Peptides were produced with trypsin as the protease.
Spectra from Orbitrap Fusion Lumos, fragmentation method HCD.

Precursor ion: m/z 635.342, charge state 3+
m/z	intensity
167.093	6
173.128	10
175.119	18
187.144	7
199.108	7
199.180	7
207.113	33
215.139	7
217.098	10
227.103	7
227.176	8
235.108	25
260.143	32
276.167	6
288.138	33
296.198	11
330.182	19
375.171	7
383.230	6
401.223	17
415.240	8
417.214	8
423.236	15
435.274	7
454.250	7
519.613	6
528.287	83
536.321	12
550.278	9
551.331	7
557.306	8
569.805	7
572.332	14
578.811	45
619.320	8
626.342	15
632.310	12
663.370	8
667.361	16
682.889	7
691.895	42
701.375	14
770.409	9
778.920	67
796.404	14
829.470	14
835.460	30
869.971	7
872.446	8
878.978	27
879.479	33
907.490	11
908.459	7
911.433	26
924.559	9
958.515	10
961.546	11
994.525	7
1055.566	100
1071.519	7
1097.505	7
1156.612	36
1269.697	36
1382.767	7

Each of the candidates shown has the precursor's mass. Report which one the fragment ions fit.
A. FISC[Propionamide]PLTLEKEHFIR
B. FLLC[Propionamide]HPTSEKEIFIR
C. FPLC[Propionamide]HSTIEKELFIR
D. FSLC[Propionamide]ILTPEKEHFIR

(D)
Counting the matched b and y ions gives 11 for A, 3 for B, 3 for C and 17 for D.

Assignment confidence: strong
Identified fragments: y1 at 175.119, y3 at 435.274, y4 at 572.332, y5 at 701.375, y6 at 829.470, y6++ at 415.240, y7 at 958.515, y8 at 1055.566, y8++ at 528.287, y9 at 1156.612, y9++ at 578.811, y10 at 1269.697, y11++ at 691.895, y12++ at 778.920, y12+++ at 519.613, y13++ at 835.460, y13+++ at 557.306, y14++ at 878.978, b2 at 235.108, y9-H2O++ at 569.805, y10-H2O++ at 626.342, y11-H2O++ at 682.889, y12-NH3++ at 770.409, y14-H2O++ at 869.971, b2-H2O at 217.098, b3-H2O at 330.182, a2 at 207.113, internal LT-CO at 187.144, internal TP at 199.108, internal IL-CO at 199.180, internal LT at 215.139, internal PE at 227.103, internal IL at 227.176, internal LC[Propionamide]-CO at 260.143, internal LC[Propionamide] at 288.138, internal SLC[Propionamide] at 375.171, internal LC[Propionamide]I at 401.223, y14++ isotope at 879.479